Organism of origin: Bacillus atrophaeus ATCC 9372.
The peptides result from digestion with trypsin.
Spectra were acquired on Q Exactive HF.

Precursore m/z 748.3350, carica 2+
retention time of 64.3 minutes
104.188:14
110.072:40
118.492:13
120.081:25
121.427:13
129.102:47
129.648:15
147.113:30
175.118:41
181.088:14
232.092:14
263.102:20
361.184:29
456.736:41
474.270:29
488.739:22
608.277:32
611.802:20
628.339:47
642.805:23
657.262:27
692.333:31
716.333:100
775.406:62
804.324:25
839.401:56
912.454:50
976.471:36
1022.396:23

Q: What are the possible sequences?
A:
1) FDEQHFAM(ox)IGER [very strong]

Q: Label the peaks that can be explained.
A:
y1 +R	175.118
y3 +GE	361.184
y4 +I	474.270
y6 +AM(ox)	692.333
y7 +F	839.401
y8 +H	976.471
y8^2	488.739
b2 +FD	263.102
b5 +EQH	657.262
b6 +F	804.324
b8 +AM(ox)	1022.396
y6-64	628.339
y7-64	775.406
y8-64^2	456.736
y10-18^2	608.277
p-64^2	716.333
Imm-H	110.072
Imm-F	120.081

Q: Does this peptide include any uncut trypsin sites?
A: No missed cleavages.

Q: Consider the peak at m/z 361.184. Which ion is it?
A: m/z 361.184 is assigned as y3, that is, the last 3 residues (GER), charge 1+.

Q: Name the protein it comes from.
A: Ribonuclease R (rnr, A0ABM5M0Y5), residues 667 to 678.

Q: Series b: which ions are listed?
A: b2, b5, b6 and b8.